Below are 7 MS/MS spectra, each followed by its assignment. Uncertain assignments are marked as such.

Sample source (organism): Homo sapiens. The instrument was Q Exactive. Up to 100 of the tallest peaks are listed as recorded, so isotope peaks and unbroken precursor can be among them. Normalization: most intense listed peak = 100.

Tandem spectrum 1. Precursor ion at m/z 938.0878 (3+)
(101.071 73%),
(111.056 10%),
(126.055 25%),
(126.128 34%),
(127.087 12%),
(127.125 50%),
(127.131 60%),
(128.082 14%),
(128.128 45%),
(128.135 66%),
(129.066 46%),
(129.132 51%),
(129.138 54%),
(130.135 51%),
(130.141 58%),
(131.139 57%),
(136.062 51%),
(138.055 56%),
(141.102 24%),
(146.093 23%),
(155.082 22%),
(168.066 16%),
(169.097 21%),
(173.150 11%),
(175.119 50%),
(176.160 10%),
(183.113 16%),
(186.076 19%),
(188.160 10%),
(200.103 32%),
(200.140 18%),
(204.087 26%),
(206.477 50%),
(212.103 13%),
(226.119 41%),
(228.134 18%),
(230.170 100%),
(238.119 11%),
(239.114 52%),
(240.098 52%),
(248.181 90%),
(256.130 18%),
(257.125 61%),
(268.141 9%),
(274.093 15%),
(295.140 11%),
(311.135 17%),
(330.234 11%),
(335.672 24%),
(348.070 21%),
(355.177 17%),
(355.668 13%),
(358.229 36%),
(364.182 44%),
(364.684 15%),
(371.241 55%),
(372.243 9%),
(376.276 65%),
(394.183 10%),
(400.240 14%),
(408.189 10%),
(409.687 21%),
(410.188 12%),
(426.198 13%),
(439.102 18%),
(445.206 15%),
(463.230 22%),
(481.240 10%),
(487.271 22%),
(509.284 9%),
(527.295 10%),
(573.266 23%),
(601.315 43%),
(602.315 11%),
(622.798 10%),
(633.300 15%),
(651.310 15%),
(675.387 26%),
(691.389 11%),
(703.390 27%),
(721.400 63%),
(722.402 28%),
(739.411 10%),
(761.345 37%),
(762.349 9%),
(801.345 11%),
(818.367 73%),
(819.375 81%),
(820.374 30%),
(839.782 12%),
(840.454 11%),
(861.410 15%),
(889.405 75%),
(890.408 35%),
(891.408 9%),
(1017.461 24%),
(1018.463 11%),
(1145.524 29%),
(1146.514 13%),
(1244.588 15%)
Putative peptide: not identified
Neutral mass: 2811.242 Da

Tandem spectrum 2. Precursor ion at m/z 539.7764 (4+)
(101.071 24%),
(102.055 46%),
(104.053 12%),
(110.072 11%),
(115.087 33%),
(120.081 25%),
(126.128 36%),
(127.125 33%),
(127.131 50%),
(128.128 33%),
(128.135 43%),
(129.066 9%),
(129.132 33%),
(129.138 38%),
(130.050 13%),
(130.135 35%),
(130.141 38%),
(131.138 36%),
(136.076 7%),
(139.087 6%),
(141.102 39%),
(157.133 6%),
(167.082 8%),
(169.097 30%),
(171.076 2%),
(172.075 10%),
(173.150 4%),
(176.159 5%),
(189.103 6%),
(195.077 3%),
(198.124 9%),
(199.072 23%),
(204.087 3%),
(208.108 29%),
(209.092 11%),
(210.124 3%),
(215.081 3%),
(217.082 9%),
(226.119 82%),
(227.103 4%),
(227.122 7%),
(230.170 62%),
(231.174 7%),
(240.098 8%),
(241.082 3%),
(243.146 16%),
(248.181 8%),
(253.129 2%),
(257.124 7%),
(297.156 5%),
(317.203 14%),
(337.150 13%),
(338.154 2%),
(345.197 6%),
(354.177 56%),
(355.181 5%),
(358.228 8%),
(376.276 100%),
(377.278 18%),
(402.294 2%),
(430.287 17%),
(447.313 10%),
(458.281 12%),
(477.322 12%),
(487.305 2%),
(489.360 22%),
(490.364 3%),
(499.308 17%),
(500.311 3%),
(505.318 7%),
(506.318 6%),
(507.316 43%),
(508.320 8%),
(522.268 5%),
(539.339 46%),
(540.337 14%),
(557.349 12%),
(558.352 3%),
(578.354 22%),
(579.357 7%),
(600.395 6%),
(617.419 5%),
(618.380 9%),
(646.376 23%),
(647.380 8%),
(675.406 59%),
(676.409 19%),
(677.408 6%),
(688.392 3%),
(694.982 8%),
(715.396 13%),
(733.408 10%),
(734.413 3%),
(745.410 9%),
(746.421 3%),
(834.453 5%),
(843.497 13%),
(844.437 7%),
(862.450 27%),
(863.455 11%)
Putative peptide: (tmt)-SLS(ph)FSEPQQPAPAMK(tmt)
Probability correct: 75%
Could also be: (tmt)-SLSFS(ph)EPQQPAPAMK(tmt) [20%]
Taxon: Homo sapiens
Neutral mass: 2155.076 Da
What each peak is under the best match: {"376.28": "y1", "507.32": "y2", "578.35": "y3", "675.41": "y4", "843.50": "y6", "317.20": "b1", "430.29": "b2", "499.31": "b3-98", "646.38": "b4-98", "733.41": "b5-98", "862.45": "b6-98", "402.29": "a2", "297.16": "int QPA", "354.18": "int PQQ", "522.27": "int PQQPA", "101.07": "Q immonium", "102.06": "E immonium", "104.05": "M immonium", "120.08": "F immonium", "230.17": "tag ion", "126.13": "reporter ion", "127.13": "reporter ion", "127.13": "reporter ion", "128.13": "reporter ion", "128.14": "reporter ion", "129.13": "reporter ion", "129.14": "reporter ion", "130.14": "reporter ion", "130.14": "reporter ion", "131.14": "reporter ion", "231.17": "tag ion M+1", "355.18": "int PQQ M+1", "377.28": "y1 M+1", "500.31": "b3-98 M+1", "508.32": "y2 M+1", "579.36": "y3 M+1", "647.38": "b4-98 M+1", "676.41": "y4 M+1", "677.41": "y4 M+2", "734.41": "b5-98 M+1", "863.46": "b6-98 M+1"}

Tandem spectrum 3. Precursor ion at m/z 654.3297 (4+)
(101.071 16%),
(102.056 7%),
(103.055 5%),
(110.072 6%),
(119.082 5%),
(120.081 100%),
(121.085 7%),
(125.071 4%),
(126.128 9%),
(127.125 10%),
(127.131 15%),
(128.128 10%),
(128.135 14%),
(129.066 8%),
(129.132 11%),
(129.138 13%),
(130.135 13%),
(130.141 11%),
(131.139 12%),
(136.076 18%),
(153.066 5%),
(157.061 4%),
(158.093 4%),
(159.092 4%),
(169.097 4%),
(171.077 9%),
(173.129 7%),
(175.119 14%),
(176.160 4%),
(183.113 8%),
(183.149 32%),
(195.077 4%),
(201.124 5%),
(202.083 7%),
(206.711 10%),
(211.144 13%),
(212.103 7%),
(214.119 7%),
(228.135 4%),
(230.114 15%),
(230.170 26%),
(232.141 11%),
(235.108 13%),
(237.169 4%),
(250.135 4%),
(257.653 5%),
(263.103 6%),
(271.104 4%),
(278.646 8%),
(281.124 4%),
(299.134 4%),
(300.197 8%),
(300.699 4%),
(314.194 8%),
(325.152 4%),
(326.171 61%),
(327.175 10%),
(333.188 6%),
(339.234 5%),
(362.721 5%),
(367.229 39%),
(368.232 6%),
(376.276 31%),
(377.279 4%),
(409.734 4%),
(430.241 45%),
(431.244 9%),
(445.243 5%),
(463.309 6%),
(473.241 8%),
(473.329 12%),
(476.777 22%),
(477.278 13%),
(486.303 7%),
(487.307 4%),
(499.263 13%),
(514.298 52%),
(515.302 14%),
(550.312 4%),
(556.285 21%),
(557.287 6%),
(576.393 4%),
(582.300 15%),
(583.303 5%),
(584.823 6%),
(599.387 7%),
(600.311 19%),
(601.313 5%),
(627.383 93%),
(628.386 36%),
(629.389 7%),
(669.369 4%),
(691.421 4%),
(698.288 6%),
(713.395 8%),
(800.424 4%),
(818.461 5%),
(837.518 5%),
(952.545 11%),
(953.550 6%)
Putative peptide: no peptide assigned
Neutral mass: 2613.290 Da

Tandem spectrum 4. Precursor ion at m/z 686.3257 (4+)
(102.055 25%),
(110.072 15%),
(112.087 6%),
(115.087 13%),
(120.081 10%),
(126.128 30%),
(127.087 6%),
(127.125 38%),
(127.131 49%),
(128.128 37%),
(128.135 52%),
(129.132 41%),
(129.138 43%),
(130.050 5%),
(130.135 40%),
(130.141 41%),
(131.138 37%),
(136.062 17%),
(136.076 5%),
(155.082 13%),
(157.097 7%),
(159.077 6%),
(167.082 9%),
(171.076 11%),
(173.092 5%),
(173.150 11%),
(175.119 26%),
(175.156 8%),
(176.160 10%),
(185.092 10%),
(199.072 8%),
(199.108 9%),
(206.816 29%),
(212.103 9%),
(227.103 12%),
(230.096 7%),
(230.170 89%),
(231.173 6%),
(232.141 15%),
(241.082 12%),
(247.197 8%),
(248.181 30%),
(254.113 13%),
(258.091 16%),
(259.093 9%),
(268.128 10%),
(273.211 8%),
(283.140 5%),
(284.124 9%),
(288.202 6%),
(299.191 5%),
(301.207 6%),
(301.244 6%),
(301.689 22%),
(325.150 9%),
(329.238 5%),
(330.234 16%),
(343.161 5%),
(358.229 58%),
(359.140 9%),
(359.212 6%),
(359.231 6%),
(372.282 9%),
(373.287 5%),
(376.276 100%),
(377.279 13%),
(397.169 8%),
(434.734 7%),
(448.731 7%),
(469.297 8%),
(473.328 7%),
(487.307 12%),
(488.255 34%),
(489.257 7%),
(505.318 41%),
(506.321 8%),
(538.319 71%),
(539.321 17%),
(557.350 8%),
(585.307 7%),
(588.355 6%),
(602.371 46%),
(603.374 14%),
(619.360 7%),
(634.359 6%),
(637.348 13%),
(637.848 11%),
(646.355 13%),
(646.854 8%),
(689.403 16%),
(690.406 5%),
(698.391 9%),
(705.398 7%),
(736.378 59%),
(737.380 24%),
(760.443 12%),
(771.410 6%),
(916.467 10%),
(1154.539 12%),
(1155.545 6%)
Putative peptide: (tmt)-EEPLS(ph)EEEPC(cam)TSTAIASPEK(tmt)
Probability correct: 95%
Could also be: nothing close
Calculated mass: 2741.2760 Da
Taxon: Homo sapiens
Neutral mass: 2741.274 Da
What each peak is: {"376.28": "y1", "505.32": "y2", "602.37": "y3", "301.69": "y3^2", "689.40": "y4", "760.44": "y5", "359.21": "b1", "488.26": "b2", "585.31": "b3", "698.39": "b4", "487.31": "y2-18", "1154.54": "b8-98", "359.14": "int PC(cam)T", "102.06": "E immonium", "230.17": "tag ion", "126.13": "reporter ion", "127.13": "reporter ion", "127.13": "reporter ion", "128.13": "reporter ion", "128.14": "reporter ion", "129.13": "reporter ion", "129.14": "reporter ion", "130.14": "reporter ion", "130.14": "reporter ion", "131.14": "reporter ion", "231.17": "tag ion M+1", "377.28": "y1 M+1", "489.26": "b2 M+1", "506.32": "y2 M+1", "603.37": "y3 M+1", "690.41": "y4 M+1", "1155.55": "b8-98 M+1"}

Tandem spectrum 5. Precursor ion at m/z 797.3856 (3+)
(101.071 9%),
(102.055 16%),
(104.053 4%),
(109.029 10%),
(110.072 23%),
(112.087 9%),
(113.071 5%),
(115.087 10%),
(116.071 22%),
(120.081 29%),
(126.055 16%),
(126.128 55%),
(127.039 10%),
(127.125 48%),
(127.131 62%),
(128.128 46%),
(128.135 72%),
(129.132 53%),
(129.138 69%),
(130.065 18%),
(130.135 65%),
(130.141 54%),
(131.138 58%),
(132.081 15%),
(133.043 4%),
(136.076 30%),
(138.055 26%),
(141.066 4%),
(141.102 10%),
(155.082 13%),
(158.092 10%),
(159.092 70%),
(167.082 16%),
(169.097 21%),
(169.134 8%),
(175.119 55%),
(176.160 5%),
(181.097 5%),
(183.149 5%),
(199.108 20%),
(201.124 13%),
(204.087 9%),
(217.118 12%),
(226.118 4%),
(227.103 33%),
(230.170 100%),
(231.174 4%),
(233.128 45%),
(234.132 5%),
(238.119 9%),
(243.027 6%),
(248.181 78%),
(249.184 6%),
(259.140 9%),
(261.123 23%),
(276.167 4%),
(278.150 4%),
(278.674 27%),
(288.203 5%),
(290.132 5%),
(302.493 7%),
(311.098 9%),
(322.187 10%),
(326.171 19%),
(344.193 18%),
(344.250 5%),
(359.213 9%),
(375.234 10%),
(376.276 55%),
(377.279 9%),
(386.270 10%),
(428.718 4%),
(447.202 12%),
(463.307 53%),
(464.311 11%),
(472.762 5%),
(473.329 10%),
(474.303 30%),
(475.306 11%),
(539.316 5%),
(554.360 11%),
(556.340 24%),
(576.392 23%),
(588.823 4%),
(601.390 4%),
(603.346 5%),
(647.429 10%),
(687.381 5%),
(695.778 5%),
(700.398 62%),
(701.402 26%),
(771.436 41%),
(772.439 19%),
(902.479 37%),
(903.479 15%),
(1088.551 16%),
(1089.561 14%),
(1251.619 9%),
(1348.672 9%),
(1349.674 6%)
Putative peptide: (tmt)-RST(ph)MVGTPYWMAPEVVTR
Probability correct: 55%
Could also be: (tmt)-RS(ph)TMVGTPYWMAPEVVTR [30%]
Neutral mass: 2389.135 Da
What each peak is under the best match: {"175.12": "y1", "276.17": "y2", "375.23": "y3", "474.30": "y4", "603.35": "y5", "700.40": "y6", "771.44": "y7", "902.48": "y8", "1088.55": "y9", "1251.62": "y10", "1348.67": "y11", "386.27": "b1", "158.09": "y1-17", "259.14": "y2-17", "556.34": "b3-98", "278.67": "b3-98^2", "687.38": "b4-98", "344.19": "b4-98^2", "472.76": "b7-98^2", "326.17": "int PEV", "447.20": "int PYW", "102.06": "E immonium", "104.05": "M immonium", "112.09": "R-17 immonium", "136.08": "Y immonium", "159.09": "W immonium", "230.17": "tag ion", "126.13": "reporter ion", "127.13": "reporter ion", "127.13": "reporter ion", "128.13": "reporter ion", "128.14": "reporter ion", "129.13": "reporter ion", "129.14": "reporter ion", "130.14": "reporter ion", "130.14": "reporter ion", "131.14": "reporter ion", "231.17": "tag ion M+1", "475.31": "y4 M+1", "701.40": "y6 M+1", "772.44": "y7 M+1", "903.48": "y8 M+1", "1089.56": "y9 M+1", "1349.67": "y11 M+1"}

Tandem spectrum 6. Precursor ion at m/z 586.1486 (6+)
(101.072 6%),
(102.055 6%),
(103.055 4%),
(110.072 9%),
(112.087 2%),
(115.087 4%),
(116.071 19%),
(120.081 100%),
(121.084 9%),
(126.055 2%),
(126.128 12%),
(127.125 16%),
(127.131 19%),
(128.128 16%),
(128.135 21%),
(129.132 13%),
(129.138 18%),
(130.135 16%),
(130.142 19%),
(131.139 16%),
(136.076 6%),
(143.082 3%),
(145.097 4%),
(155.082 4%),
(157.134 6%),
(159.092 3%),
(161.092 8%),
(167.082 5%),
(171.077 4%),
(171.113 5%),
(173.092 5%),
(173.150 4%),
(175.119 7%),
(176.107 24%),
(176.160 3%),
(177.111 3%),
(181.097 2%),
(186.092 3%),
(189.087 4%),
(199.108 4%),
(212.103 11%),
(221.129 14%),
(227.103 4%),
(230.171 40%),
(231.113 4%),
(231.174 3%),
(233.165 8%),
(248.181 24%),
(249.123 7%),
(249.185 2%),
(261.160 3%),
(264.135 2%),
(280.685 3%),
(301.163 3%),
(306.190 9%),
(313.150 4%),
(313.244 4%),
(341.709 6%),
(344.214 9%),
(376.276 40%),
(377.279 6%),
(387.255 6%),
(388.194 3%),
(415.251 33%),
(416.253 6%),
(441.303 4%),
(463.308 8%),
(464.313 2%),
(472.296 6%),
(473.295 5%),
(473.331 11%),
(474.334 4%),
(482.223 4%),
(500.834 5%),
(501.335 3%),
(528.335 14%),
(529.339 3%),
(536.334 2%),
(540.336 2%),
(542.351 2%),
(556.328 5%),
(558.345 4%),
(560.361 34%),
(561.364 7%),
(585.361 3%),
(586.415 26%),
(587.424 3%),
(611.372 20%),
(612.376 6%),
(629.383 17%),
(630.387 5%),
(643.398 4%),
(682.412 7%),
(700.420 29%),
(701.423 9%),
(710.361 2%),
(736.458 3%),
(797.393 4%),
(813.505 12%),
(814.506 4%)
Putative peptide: not identified
Neutral mass: 3510.848 Da

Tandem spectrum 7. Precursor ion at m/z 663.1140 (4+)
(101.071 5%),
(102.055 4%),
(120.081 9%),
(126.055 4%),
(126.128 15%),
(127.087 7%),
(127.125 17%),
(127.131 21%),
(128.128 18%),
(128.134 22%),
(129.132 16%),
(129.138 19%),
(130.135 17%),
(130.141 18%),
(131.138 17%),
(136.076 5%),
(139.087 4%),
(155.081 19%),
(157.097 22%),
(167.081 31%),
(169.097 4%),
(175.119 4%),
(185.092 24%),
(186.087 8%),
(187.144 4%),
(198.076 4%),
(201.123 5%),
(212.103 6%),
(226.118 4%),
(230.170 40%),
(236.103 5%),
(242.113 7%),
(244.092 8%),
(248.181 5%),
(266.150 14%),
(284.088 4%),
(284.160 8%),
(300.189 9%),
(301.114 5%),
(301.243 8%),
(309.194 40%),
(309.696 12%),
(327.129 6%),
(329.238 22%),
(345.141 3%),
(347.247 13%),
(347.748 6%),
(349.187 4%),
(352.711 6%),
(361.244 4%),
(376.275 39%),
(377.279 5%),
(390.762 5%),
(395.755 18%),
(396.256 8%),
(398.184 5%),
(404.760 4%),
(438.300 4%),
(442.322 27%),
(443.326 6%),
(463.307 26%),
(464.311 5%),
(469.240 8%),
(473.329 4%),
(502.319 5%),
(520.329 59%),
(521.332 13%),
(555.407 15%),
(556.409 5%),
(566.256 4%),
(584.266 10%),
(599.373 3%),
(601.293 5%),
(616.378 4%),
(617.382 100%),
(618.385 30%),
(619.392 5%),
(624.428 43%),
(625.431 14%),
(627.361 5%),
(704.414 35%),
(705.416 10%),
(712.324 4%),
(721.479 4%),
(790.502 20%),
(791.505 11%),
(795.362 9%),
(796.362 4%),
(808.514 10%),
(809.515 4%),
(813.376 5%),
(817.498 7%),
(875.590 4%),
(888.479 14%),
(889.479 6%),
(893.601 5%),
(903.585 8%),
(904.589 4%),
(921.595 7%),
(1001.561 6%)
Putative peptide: unknown
Neutral mass: 2648.427 Da